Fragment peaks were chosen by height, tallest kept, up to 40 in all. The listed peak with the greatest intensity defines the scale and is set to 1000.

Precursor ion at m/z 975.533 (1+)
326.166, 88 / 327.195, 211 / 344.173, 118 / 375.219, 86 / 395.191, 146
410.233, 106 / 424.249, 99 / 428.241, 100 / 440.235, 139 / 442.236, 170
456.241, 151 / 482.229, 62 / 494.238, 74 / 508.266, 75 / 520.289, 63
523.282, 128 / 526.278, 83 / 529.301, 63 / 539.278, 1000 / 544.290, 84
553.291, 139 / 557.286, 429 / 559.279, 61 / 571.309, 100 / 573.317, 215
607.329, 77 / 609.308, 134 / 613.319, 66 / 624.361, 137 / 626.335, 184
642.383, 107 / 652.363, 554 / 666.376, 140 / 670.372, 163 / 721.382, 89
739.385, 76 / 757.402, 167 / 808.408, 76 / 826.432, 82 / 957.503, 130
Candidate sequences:
1. NVIETISSL (very high)
Modified residues: none
Molecular formula: C42H74N10O16
From protein: Stalled ribosome sensor GCN1 (GCN1, Q92616)
Protein's organism: Homo sapiens
Measured neutral mass: 974.526 Da
Order not fixed by the main ion series: N1-I3, S8-L9
Peak identities: 520.289 -> y5 | 327.195 -> b3 +NVI | 456.241 -> b4 +E | 557.286 -> b5 +T | 670.372 -> b6 +I | 757.402 -> b7 +S | 539.278 -> b5-H2O | 652.363 -> b6-H2O | 739.385 -> b7-H2O | 826.432 -> b8-H2O | 428.241 -> a4 | 642.383 -> a6 | 957.503 -> precursor-H2O | 326.166 -> internal-IET-H2O | 344.173 -> internal-IET

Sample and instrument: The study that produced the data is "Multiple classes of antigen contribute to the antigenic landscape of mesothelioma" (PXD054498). The sample was taken from Homo sapiens. Sample details: material: pleural effusion cells; clinical group: epithelioid malignant pleural mesothelioma; extract: HLA class I peptides (W6/32 immunoprecipitation). Sample preparation did not include digestion with a protease. Instrument = Bruker Daltonics timsTOF series.